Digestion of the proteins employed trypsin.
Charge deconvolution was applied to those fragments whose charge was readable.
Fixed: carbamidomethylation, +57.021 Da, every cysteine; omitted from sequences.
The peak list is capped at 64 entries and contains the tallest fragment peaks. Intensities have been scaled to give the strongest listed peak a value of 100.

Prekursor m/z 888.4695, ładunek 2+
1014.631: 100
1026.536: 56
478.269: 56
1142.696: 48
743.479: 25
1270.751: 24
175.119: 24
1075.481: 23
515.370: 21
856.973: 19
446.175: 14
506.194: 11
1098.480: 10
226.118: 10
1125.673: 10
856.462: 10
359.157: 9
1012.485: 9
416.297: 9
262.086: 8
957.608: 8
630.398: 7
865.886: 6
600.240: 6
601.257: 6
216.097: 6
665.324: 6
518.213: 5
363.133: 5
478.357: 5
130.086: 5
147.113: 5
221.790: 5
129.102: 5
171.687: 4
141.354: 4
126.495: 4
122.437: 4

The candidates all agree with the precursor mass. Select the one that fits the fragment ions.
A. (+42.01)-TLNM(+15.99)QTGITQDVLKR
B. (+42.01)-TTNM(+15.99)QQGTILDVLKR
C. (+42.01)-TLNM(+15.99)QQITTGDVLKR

B
b and y ion matches: 4 for A, 11 for B and 4 for C.

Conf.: 0.99
Labelled peaks:
y1	175.119
internal TN	216.097
internal NM(+15.99)	262.086
b3	359.157
internal TNM(+15.99)	363.133
y3	416.297
b4	506.194
y4	515.370
y5	630.398
y6	743.479
y8	957.608
y9	1014.631
y10-NH3	1125.673
y10	1142.696
y11	1270.751